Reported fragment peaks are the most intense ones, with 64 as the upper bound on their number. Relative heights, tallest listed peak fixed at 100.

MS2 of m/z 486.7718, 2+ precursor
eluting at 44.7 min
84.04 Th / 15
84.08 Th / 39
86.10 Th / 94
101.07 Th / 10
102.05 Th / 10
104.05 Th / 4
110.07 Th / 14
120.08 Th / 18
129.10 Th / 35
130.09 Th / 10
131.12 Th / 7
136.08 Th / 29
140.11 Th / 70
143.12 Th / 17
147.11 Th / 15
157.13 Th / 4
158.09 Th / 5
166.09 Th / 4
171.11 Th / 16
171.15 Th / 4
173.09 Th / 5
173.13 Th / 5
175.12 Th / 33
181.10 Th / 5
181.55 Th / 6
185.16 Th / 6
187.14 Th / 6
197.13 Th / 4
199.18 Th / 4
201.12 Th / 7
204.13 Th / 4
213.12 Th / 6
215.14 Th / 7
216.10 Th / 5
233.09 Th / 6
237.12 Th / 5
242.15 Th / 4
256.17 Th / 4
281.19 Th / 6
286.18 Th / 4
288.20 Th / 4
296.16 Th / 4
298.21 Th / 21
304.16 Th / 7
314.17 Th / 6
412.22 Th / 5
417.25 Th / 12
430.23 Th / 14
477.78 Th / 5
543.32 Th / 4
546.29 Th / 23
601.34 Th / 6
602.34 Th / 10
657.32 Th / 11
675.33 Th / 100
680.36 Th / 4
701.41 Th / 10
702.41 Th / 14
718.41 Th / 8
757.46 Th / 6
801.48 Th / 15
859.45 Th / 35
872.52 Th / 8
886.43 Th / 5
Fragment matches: 175.12: y1 +R | 304.16: y2 +E | 417.25: y3 +I | 546.29: y4 +E | 675.33: y5 +E | 859.45: y7 +LA | 430.23: y7^2 | 298.21: b3 +ILA | 158.09: y1-17 | 657.32: y5-18 | 199.18: a2 | 296.16: internal-LAE-18 | 314.17: internal-LAE | 84.04: imm. E-18 | 86.10: imm. L/I | 102.05: imm. E
Leading candidate: ILAEEIER
P(correct): 99%
Next best: nothing close
Calculated monoisotopic mass: 971.5288 Da; Mass error: +0.3 ppm; Bond coverage: 6 of 7; Protein: Valine--pyruvate aminotransferase (avtA, P09053); Position in protein: 404-411; Organism: Escherichia coli; Order not fixed by the main ion series: L2-A3

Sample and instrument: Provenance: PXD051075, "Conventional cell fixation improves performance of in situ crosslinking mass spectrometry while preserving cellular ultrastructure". Species listed for the study: Escherichia coli and Homo sapiens. Conditions of this sample: strain: A549; material: cells; treatment: no fixation; dose: 1 mM labeling reagent; time: 30 min labeling; medium: Ham's F-12K with 10% FBS. enzyme=trypsin. Instrument: Orbitrap Eclipse (fragmentation by HCD).